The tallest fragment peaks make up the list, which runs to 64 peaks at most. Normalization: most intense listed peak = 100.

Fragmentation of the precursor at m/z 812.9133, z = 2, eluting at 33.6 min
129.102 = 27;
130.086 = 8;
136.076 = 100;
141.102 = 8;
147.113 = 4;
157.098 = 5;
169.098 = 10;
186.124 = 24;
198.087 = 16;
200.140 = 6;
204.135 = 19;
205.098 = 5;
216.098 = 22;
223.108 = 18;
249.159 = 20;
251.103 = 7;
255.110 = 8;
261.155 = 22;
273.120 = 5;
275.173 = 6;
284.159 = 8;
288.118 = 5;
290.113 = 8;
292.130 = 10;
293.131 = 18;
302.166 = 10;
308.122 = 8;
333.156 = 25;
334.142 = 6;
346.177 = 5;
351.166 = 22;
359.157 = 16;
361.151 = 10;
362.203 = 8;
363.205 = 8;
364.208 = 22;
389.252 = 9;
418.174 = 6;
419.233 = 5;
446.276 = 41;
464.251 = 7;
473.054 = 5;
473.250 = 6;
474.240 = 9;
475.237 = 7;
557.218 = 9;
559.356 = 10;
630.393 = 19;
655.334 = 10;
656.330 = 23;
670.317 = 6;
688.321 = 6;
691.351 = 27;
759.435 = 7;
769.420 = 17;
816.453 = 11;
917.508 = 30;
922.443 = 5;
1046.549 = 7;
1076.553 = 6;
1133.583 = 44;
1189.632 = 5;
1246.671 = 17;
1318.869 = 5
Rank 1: AGSYLSETGEAIK[Carbamidomethyl]NK (70%)
Fragment annotation:
136.076	immonium Y
1133.583	y10
446.276	y3
917.508	y8
129.102	y1-18
216.098	b3
261.155	y2
630.393	y5
223.108	internal SY-28
1246.671	y11
198.087	b3-18
359.157	internal TGEA
816.453	y7
559.356	y4
361.151	b4-18
474.240	b5-18
130.086	y1-17
308.122	internal GSY
290.113	internal GSY-18
759.435	y6
1046.549	y9
251.103	internal SY
288.118	internal ETG
147.113	y1

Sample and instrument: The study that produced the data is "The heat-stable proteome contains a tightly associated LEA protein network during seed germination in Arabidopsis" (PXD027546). Source organism: Arabidopsis thaliana. Heat-stable protein fraction (95 °C, 10 min); filter-aided urea digestion with trypsin/Lys-C; C18 desalting; nanoLC on a PepMap C18 25 cm column with a 120 min gradient; Q Exactive HF, data-dependent top-10 positive-mode acquisition. Conditions of this sample: strain: Col-0; genotype: wild type; extract: heat-stable protein fraction. Digestion: trypsin. Peptides were fragmented with HCD and the spectra were recorded on Q Exactive HF.